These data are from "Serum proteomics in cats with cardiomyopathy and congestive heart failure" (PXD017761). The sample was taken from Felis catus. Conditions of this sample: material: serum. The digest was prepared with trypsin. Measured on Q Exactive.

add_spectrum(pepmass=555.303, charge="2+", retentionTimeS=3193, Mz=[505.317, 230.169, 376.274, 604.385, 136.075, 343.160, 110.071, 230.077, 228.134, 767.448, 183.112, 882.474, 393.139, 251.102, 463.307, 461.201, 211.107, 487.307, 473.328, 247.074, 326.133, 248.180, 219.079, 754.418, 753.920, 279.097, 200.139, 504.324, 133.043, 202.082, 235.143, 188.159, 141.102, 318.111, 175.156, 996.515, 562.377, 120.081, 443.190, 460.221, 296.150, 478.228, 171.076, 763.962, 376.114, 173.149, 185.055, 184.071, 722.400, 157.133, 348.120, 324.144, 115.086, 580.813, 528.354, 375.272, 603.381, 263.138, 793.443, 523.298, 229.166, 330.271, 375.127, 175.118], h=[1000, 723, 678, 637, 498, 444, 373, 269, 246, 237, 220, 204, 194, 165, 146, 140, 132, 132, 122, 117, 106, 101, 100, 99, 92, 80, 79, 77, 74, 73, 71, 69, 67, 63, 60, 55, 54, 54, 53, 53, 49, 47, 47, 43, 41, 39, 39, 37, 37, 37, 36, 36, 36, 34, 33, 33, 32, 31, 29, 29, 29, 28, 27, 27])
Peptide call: INDYVEK[TMT6plex], 0.99
Monoisotopic mass: 1108.5967 Da | Cleavages seen: 6 of 6
Identified fragments:
m/z 136.08: Imm-Y
m/z 200.14: a2
m/z 202.08: internal ND-CO
m/z 211.11: b2-NH3
m/z 228.13: b2
m/z 230.08: internal ND
m/z 230.17: cleaved tag
m/z 235.14: internal YV-CO
m/z 251.10: internal DY-CO
m/z 263.14: internal YV
m/z 279.10: internal DY
m/z 326.13: b3-NH3
m/z 343.16: b3
m/z 376.27: y1
m/z 393.14: internal NDY
m/z 487.31: y2-H2O
m/z 505.32: y2
m/z 604.39: y3
m/z 767.45: y4
m/z 882.47: y5
m/z 996.52: y6